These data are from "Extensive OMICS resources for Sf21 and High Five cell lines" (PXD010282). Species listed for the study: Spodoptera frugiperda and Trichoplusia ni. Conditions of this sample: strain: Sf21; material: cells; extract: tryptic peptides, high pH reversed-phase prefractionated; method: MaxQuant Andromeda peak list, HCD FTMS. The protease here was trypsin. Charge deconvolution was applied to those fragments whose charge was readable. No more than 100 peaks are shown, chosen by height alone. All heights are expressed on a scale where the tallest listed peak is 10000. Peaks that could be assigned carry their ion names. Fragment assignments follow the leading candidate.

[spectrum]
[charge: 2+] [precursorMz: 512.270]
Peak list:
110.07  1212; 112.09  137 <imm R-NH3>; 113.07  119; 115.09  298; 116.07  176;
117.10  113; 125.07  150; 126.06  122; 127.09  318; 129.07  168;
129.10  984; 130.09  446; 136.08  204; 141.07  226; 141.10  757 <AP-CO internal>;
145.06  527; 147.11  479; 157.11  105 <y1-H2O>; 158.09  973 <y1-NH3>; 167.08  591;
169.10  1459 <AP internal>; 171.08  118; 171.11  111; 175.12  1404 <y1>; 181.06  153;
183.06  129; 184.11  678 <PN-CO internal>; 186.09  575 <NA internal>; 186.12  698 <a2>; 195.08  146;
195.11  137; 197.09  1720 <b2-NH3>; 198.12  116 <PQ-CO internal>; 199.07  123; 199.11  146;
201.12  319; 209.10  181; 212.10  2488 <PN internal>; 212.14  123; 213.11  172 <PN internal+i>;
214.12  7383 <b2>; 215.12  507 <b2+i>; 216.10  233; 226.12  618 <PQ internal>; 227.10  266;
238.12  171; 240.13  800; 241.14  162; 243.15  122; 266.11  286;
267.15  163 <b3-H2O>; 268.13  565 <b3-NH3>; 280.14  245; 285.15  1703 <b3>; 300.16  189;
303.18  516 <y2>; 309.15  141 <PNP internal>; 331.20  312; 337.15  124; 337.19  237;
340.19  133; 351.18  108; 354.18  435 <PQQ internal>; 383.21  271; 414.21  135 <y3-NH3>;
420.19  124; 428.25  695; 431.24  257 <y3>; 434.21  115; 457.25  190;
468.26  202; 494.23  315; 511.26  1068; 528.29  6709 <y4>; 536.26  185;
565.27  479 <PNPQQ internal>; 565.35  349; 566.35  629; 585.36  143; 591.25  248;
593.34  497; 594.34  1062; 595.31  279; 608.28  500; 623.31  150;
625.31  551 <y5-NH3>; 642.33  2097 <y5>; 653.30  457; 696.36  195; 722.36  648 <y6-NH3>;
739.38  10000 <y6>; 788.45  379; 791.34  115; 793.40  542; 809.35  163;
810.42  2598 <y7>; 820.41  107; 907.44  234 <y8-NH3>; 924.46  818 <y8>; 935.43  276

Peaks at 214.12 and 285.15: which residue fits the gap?
Spacing 71.03 -> alanine (A), residue mass 71.04.

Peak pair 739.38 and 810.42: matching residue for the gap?
Gap: 71.04 | Match: alanine (A) | Residue mass: 71.04

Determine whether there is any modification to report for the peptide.
None.

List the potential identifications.
VNAPNPQQR
Certainty: high

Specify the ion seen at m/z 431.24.
At m/z 431.24 the ion is y3, which denotes the last 3 residues (QQR), charge 1+.

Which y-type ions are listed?
y1, y2, y3, y4, y5, y6, y7 and y8.

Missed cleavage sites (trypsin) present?
None present.

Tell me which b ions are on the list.
b2 and b3.